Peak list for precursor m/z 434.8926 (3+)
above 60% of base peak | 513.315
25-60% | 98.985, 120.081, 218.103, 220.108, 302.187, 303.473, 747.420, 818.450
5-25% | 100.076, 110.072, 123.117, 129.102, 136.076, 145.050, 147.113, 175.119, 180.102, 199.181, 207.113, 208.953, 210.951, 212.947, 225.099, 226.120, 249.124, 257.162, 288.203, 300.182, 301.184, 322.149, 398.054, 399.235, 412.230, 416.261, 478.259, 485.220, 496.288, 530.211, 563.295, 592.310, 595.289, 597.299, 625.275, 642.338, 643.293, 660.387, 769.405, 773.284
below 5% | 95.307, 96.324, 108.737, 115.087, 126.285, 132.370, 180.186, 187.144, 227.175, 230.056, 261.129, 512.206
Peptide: IM[+15.9949]SHASFPQLR
Confidence: firm, 99%
PTMs: oxidation on M2
Calculated monoisotopic mass: 1301.6550 Da
Error: +0.7 ppm
Share of listed intensity explained: 50%
Bonds covered: 10 of 10
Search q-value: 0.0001
Source protein: Annexin B10 (AnxB10, P22465)
Observed mass: 1301.656 Da
Order taken from the database: none
Fragment assignments:
H immonium 110.072
F immonium 120.081
y1 175.119
int(SH) 225.099
int(PQ) 226.120
y4^2 257.162
b2 261.129
y2 288.203
b6^2 322.149
y3-NH3 399.235
y3 416.261
y8^2 478.259
b4 485.220
y4-NH3 496.288
y4 513.315
y10-CH4SO^2 563.295
y10^2 595.289
b6-H2O 625.275
b6 643.293
y5 660.387
y6 747.420
y7 818.450

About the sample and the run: The sample was taken from Drosophila melanogaster. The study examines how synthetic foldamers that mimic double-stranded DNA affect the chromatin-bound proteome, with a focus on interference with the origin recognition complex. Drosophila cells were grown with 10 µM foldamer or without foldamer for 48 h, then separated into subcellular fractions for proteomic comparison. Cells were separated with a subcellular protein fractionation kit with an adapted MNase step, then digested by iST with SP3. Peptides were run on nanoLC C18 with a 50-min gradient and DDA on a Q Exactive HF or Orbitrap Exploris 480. The sample: material: cultured cells; medium: Schneider's Drosophila medium; time: 48 h. The protease here was trypsin. Instrument = Q Exactive HF; fragmentation = HCD.